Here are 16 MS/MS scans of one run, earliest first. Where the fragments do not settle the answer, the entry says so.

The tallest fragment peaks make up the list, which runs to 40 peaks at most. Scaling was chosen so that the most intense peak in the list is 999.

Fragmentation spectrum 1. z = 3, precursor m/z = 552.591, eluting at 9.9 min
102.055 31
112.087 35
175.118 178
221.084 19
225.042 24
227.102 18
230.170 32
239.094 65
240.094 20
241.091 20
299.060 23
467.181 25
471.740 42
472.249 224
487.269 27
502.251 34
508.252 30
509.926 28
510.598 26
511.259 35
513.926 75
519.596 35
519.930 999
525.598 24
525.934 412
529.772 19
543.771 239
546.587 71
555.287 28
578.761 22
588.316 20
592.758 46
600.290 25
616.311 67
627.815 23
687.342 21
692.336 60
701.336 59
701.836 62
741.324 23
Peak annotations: y1 175.118 | y4 472.249 | b3 487.269 | b4 616.311 | b8 2+ 502.251 | b9 2+ 592.758 | b12 2+ 741.324 | y5-H3PO4 555.287 | y9-H3PO4 2+ 471.740 | y12-H3PO4 2+ 600.290 | b9-H3PO4 2+ 543.771 | b11-H3PO4 2+ 627.815 | b12-H3PO4 2+ 692.336 | a4 588.316 | p-H3PO4 3+ 519.930 | p-H2O 3+ 546.587 | imm E 102.055 | imm R-NH3 112.087 | tag ion 230.170
Peptide: (+229.16)-EAGESSGRT(+79.97)PAER 95%
Bond coverage: 5 of 12 | Measured neutral mass: 1654.751 Da

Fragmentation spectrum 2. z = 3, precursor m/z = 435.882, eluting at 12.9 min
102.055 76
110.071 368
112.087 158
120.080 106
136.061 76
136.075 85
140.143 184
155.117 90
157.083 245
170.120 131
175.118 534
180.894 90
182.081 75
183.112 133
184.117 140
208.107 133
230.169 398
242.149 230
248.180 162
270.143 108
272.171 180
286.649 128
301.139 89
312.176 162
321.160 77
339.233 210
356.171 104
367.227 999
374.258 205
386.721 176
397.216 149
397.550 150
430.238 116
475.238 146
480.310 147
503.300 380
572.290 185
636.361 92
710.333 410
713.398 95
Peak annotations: y1 175.118 | y2 312.176 | y3 475.238 | y4 572.290 | y4 2+ 286.649 | b1 367.227 | b1 2+ 184.117 | b2 480.310 | y5-H3PO4 2+ 321.160 | b4-H3PO4 636.361 | a1 339.233 | imm H 110.071 | imm R-NH3 112.087 | imm Y 136.075 | tag ion 230.169
Peptide: (+229.16)-HISS(+79.97)PYHR 95%
Bond coverage: 6 of 7 | Measured neutral mass: 1304.624 Da

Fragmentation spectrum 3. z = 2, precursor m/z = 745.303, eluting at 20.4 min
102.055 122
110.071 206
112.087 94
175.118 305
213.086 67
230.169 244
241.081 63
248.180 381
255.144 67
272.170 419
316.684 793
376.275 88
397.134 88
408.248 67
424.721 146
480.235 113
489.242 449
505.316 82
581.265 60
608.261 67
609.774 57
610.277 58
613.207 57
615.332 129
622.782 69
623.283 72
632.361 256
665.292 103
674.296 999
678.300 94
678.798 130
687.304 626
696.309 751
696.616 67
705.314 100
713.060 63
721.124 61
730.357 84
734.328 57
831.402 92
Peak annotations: y1 175.118 | y2 272.170 | y5 632.361 | y7 2+ 424.721 | y8 2+ 489.242 | y2-NH3 255.144 | y5-NH3 615.332 | y6-NH3 730.357 | y7-NH3 831.402 | y8-H2O 2+ 480.235 | y10-H3PO4 2+ 581.265 | b2-H2O 213.086 | a1 102.055 | p-H3PO4 2+ 696.309 | imm R-NH3 112.087
Peptide: (+42.01)-STS(+79.97)DETDGFRPR 55%; or (+42.01)-S(+79.97)TSDETDGFRPR 25%; or (+42.01)-ST(+79.97)SDETDGFRPR 15%
The doubt is over which residue is modified.
Measured neutral mass: 1488.591 Da

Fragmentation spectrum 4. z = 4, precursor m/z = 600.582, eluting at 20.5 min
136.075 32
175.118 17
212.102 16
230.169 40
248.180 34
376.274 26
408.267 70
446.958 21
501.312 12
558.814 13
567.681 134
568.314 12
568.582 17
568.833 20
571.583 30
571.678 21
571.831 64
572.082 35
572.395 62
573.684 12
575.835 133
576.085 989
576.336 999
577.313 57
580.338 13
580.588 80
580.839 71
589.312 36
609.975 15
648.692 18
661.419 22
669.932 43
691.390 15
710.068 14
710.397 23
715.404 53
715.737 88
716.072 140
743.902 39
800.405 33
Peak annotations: y1 376.274 | y3 572.395 | y5 2+ 408.267 | b4 589.312 | b6 800.405 | b12 3+ 609.975 | y8-H3PO4 2+ 669.932 | b10-H3PO4 2+ 743.902 | p-H3PO4 4+ 576.085 | imm Y 136.075 | tag ion 230.169 | p-H3PO4 4+ isotope 576.336
Peptide: (+229.16)-GQSSPNYPK(+229.16)S(+79.97)SRPVK(+229.16) 85%; or (+229.16)-GQSSPNYPK(+229.16)SS(+79.97)RPVK(+229.16) 5%
The doubt is over which residue is modified.
Bond coverage: 5 of 14 | Measured neutral mass: 2398.299 Da

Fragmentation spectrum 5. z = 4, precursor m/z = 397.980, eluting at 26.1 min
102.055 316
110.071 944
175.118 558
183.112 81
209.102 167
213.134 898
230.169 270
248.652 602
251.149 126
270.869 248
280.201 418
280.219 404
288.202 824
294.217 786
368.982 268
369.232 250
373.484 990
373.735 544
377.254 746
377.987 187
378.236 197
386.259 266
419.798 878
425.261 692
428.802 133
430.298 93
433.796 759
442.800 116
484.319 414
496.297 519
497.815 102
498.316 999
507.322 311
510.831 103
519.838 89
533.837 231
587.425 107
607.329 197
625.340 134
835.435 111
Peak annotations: y1 175.118 | y2 288.202 | y3 425.261 | y3 2+ 213.134 | y4 496.297 | y4 2+ 248.652 | y5 625.340 | b1 587.425 | b1 2+ 294.217 | y5-H2O 607.329 | b3-H3PO4 2+ 377.254 | b4-H3PO4 2+ 433.796 | b5-H3PO4 2+ 498.316 | b6-H3PO4 2+ 533.837 | p-H3PO4 4+ 373.484 | int(AH) 209.102 | int(HL) 251.149 | imm E 102.055 | imm H 110.071 | tag ion 230.169 | p-H3PO4 4+ isotope 373.735
Peptide: (+229.16)-K(+229.16)PS(+79.97)LEAHLR 99%
Bond coverage: 6 of 8 | Measured neutral mass: 1587.891 Da

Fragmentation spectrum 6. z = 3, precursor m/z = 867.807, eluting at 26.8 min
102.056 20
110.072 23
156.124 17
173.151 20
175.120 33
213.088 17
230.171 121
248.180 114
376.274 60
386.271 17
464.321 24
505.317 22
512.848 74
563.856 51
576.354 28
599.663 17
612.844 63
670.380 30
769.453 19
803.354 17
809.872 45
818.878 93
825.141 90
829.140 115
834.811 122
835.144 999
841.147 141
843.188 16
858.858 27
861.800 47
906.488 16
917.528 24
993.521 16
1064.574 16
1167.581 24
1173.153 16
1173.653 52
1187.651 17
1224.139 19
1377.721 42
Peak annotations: y1 376.274 | y2 505.317 | y3 576.354 | y6 906.488 | y7 993.521 | y9 1167.581 | y11 1377.721 | y13 2+ 917.528 | b1 386.271 | b6 2+ 612.844 | b4-H3PO4 670.380 | b5-H3PO4 769.453 | b6-H3PO4 2+ 563.856 | b16-H3PO4 2+ 1064.574 | p-H3PO4 3+ 835.144 | p-H2O 3+ 861.800 | tag ion 230.171
Peptide: (+229.16)-RQSS(+79.97)VK(+229.16)PISSSGC(+57.02)LAEK(+229.16) 60%; or (+229.16)-RQS(+79.97)SVK(+229.16)PISSSGC(+57.02)LAEK(+229.16) 40%
The doubt is over which residue is modified.
Measured neutral mass: 2600.399 Da

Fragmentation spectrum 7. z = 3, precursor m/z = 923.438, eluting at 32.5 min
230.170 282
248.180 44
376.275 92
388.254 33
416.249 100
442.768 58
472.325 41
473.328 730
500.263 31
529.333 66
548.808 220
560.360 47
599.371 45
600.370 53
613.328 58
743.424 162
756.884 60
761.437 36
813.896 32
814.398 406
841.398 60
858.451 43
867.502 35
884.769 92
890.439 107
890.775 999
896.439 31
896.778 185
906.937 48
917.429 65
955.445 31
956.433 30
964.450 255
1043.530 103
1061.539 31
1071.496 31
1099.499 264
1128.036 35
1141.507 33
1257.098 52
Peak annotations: y1 376.275 | y2 473.328 | y6 841.398 | y7 956.433 | y9 1141.507 | b1 416.249 | b2 529.333 | b3 600.370 | b6 2+ 442.768 | b8 2+ 548.808 | b9 2+ 613.328 | b12 2+ 756.884 | b13 2+ 814.398 | b15 2+ 906.937 | b16 2+ 964.450 | y4-H3PO4 599.371 | y6-H3PO4 743.424 | y7-H3PO4 858.451 | y9-H3PO4 1043.530 | y20-H3PO4 2+ 1071.496 | y21-H3PO4 2+ 1128.036 | b6-NH3 867.502 | b16-H2O 2+ 955.445 | b20-H3PO4 2+ 1099.499 | a1 388.254 | p-H3PO4 3+ 890.775 | p-H2O 3+ 917.429 | tag ion 230.170
Peptide: (+229.16)-WLAAGRPDESAEDGQDGSGS(+79.97)PK(+229.16) 65%; or (+229.16)-WLAAGRPDESAEDGQDGS(+79.97)GSPK(+229.16) 35%
The doubt is over which residue is modified.
Measured neutral mass: 2767.292 Da

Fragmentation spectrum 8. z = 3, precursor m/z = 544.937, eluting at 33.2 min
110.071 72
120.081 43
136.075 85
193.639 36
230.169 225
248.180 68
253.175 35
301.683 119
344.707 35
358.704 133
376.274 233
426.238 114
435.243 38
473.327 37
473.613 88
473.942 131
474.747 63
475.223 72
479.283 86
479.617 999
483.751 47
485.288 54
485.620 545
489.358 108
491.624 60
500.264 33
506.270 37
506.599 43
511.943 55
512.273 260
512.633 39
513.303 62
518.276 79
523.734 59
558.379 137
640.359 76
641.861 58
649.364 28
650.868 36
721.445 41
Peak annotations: y1 376.274 | y2 489.358 | b1 2+ 193.639 | y3-H3PO4 558.379 | y4-H3PO4 721.445 | b3-H3PO4 2+ 301.683 | b4-H3PO4 2+ 358.704 | b6-H3PO4 2+ 523.734 | p-H3PO4 3+ 512.273 | imm F 120.081 | imm Y 136.075 | tag ion 230.169
Peptide: (+229.16)-RFS(+79.97)NYS(+79.97)LK(+229.16) 99%
Bond coverage: 3 of 7 | Measured neutral mass: 1631.789 Da

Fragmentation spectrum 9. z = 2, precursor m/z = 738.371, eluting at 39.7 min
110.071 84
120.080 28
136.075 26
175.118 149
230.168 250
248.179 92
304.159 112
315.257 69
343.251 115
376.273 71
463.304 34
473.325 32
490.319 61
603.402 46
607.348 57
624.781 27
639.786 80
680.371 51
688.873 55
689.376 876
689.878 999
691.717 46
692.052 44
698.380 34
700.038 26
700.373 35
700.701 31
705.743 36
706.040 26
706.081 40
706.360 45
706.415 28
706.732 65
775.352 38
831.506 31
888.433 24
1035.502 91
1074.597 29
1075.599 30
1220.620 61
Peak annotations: y1 175.118 | y2 304.159 | b1 343.251 | b2 490.319 | b3 603.402 | y7-H3PO4 775.352 | y8-H3PO4 888.433 | y9-H3PO4 1035.502 | b8-H3PO4 1074.597 | a1 315.257 | p-H3PO4 2+ 689.376 | imm F 120.080 | tag ion 230.168 | p-H3PO4 2+ isotope 689.878 | b8-H3PO4 isotope 1075.599
Peptide: (+229.16)-IFISS(+79.97)VSEER 40%; or (+229.16)-IFIS(+79.97)SVSEER 30%; or (+229.16)-IFISSVS(+79.97)EER 30%
The doubt is over which residue is modified.
Measured neutral mass: 1474.727 Da

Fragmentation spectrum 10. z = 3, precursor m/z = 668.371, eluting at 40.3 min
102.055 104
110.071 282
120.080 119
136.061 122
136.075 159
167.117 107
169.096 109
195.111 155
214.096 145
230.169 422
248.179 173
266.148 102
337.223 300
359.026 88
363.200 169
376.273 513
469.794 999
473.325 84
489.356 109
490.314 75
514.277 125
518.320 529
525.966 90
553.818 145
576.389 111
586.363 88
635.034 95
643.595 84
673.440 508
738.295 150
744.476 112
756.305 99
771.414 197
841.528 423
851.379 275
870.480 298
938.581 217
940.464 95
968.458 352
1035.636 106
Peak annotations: y1 376.273 | y2 489.356 | y3 576.389 | y4 673.440 | y4 2+ 337.223 | y5 744.476 | y6 841.528 | y7 938.581 | y7 2+ 469.794 | y8 1035.636 | y8 2+ 518.320 | b5 756.305 | b7 968.458 | b3-H3PO4 514.277 | b5-H2O 738.295 | b6-H3PO4 771.414 | b6-H2O 851.379 | b7-H3PO4 870.480 | a7 940.464 | int(PP-CO) 167.117 | int(PA) 169.096 | int(PP) 195.111 | int(PPA) 266.148 | int(PPPA) 363.200 | tag ion 230.169
Peptide: (+229.16)-TNS(+79.97)GSIVPPPAPSLK(+229.16) 75%; or (+229.16)-T(+79.97)NSGSIVPPPAPSLK(+229.16) 20%
The doubt is over which residue is modified.
Measured neutral mass: 2002.091 Da

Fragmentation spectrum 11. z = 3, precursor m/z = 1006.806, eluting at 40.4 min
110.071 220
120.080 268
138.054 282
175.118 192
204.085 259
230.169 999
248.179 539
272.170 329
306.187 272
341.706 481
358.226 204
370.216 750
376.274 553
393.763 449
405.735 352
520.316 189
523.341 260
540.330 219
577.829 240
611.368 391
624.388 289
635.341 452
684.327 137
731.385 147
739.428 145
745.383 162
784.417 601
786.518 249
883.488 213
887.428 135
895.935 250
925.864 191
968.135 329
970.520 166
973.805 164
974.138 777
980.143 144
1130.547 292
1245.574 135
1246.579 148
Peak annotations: y1 376.274 | y2 523.341 | y3 624.388 | y4 784.417 | y5 883.488 | y6 970.520 | y7 1130.547 | y8 1245.574 | b1 358.226 | b3 786.518 | b3 2+ 393.763 | b8 2+ 684.327 | y17-H3PO4 2+ 1246.579 | b6-H3PO4 2+ 520.316 | b7-H3PO4 2+ 577.829 | b8-H3PO4 2+ 635.341 | b10-H3PO4 2+ 745.383 | b12-H3PO4 2+ 895.935 | p-H3PO4 3+ 974.138 | imm F 120.080 | tag ion 230.169
Peptide: (+229.16)-QAK(+229.16)PSS(+79.97)DDGYWDC(+57.02)SVC(+57.02)TFK(+229.16) 55%; or (+229.16)-QAK(+229.16)PS(+79.97)SDDGYWDC(+57.02)SVC(+57.02)TFK(+229.16) 40%
The doubt is over which residue is modified.
Measured neutral mass: 3017.396 Da

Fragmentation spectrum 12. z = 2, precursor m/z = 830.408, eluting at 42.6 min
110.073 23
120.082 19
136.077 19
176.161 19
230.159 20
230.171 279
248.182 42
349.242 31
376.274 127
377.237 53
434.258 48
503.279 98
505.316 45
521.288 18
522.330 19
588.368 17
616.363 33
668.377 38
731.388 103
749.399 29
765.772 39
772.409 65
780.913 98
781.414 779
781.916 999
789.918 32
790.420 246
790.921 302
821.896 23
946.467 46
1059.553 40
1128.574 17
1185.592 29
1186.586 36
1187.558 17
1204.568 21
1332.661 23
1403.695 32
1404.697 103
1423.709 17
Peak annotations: y1 376.274 | y2 505.316 | y3 668.377 | y5 946.467 | y6 1059.553 | b1 377.237 | b2 434.258 | y7-H3PO4 1128.574 | y8-H3PO4 1185.592 | b3-H3PO4 503.279 | b4-H3PO4 616.363 | b5-H3PO4 731.388 | a1 349.242 | p-H3PO4 2+ 781.414 | p-NH3 2+ 821.896 | imm F 120.082 | imm Y 136.077 | tag ion 230.171 | p-H3PO4 2+ isotope 781.916 | y8-H3PO4 isotope 1186.586
Peptide: (+229.16)-FGS(+79.97)IDYYEK(+229.16) 99%
Bond coverage: 7 of 8 | Measured neutral mass: 1658.801 Da

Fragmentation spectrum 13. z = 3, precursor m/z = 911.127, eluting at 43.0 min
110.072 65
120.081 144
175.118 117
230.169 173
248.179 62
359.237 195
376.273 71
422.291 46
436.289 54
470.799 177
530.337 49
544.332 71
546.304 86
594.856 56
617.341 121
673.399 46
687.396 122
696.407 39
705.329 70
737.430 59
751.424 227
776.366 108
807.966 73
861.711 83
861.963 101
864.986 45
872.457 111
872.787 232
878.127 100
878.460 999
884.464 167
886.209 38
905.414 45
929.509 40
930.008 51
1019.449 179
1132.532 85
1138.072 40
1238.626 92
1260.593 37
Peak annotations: y1 175.118 | y3 359.237 | y6 705.329 | y7 776.366 | y8 905.414 | y9 1019.449 | y10 1132.532 | y11 1260.593 | b4 2+ 436.289 | b5-H3PO4 2+ 470.799 | b6-H3PO4 2+ 544.332 | b7-H3PO4 2+ 594.856 | b9-H3PO4 2+ 687.396 | b10-H3PO4 2+ 751.424 | b11-H3PO4 2+ 807.966 | b12-H3PO4 2+ 864.986 | b13-H3PO4 2+ 929.509 | b17-H3PO4 2+ 1138.072 | p-H3PO4 3+ 878.460 | imm F 120.081 | tag ion 230.169 | b13-H3PO4 2+ isotope 930.008
Peptide: (+229.16)-GNK(+229.16)LS(+79.97)FTGQQINEAAC(+57.02)DLAR 99%
Bond coverage: 9 of 19 | Measured neutral mass: 2730.359 Da

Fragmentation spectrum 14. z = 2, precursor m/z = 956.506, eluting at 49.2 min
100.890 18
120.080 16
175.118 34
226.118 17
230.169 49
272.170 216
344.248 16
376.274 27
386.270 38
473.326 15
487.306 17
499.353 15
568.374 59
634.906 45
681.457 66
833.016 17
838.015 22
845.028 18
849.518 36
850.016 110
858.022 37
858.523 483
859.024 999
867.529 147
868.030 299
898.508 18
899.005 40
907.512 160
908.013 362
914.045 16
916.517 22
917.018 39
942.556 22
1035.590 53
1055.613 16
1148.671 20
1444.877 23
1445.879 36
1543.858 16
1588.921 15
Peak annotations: y1 175.118 | y2 272.170 | b1 386.270 | b2 499.353 | y10-H3PO4 1035.590 | y11-H3PO4 1148.671 | b3-H3PO4 568.374 | b4-H3PO4 681.457 | p-H3PO4 2+ 907.512 | tag ion 230.169
Peptide: (+229.16)-RLS(+79.97)LPGLLSQVS(+79.97)PR 85%; or (+229.16)-RLS(+79.97)LPGLLS(+79.97)QVSPR 5%
The doubt is over which residue is modified.
Bond coverage: 4 of 13 | Measured neutral mass: 1910.997 Da

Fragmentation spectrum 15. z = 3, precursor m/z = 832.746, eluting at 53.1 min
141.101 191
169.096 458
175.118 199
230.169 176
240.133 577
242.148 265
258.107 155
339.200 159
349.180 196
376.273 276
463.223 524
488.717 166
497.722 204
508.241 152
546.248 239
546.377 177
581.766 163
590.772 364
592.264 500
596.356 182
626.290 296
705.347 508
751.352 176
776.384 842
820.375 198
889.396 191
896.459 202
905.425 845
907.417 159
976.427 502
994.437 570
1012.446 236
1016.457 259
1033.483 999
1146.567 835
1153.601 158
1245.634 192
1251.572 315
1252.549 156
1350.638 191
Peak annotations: y1 175.118 | y3 349.180 | y4 463.223 | y5 592.264 | y6 705.347 | y7 776.384 | y8 905.425 | y9 1033.483 | y10 1146.567 | y11 1245.634 | b5 751.352 | b8 1012.446 | b11 1251.572 | b12 1350.638 | y9-NH3 1016.457 | y9-H2O 2+ 508.241 | b4-H3PO4 596.356 | b6-H2O 820.375 | b8-H2O 994.437 | b11-H3PO4 1153.601 | int(PA-CO) 141.101 | int(PA) 169.096 | int(PAA) 240.133 | int(LQ) 242.148 | int(QE) 258.107 | int(PAAV) 339.200 | tag ion 230.169
Peptide: (+229.16)-PSS(+79.97)LGSSSPAAVLQEALENSSR 50%; or (+229.16)-PS(+79.97)SLGSSSPAAVLQEALENSSR 45%
The doubt is over which residue is modified.
Measured neutral mass: 2495.216 Da

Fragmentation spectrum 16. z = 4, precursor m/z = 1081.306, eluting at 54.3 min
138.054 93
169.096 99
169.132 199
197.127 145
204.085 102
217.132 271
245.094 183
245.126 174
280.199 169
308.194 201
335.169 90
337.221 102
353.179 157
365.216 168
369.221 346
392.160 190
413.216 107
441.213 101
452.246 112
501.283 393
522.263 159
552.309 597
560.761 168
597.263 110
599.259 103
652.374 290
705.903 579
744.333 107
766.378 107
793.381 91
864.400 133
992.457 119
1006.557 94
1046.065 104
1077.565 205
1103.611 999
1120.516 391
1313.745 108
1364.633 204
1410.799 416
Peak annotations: y3 369.221 | y6 652.374 | y10 1006.557 | y11 1103.611 | y11 2+ 552.309 | y13 1313.745 | y14 1410.799 | y14 2+ 705.903 | y21 2+ 1077.565 | b3 599.259 | b6 864.400 | b7 992.457 | b8 1120.516 | b10 1364.633 | b3-H3PO4 501.283 | int(PA) 169.096 | int(PV-CO) 169.132 | int(PV) 197.127 | int(PF-CO) 217.132 | int(PM(+15.99)) 245.094 | int(PF) 245.126 | int(PPI) 308.194 | int(PPSA) 353.179 | int(PAPV) 365.216 | int(PFM(+15.99)) 392.160 | int(PFPA) 413.216 | int(PVPM(+15.99)) 441.213 | int(PPSAV) 452.246 | int(PPAQQ) 522.263 | int(PM(+15.99)PPSA) 597.263
Peptide: (+229.16)-TST(+79.97)PPAQQPFPAPVPVPM(+15.99)PPSAPFM(+15.99)PPIPPSAVPSVPPR 45%; or (+229.16)-TS(+79.97)TPPAQQPFPAPVPVPM(+15.99)PPSAPFM(+15.99)PPIPPSAVPSVPPR 45%
The doubt is over which residue is modified.
Measured neutral mass: 4321.195 Da

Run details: Species sampled: Danio rerio. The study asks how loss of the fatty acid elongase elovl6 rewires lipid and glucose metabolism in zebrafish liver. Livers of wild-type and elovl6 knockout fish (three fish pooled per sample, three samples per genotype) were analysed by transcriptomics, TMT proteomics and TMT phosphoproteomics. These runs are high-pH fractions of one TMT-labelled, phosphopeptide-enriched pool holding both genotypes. Experimental condition: material: liver; extract: IMAC phosphopeptide enrichment; tmt mix: wild type and elovl6 knockout livers. Protease for the digest: trypsin. For these measurements the instrument was Q Exactive Plus and fragmentation was done by HCD.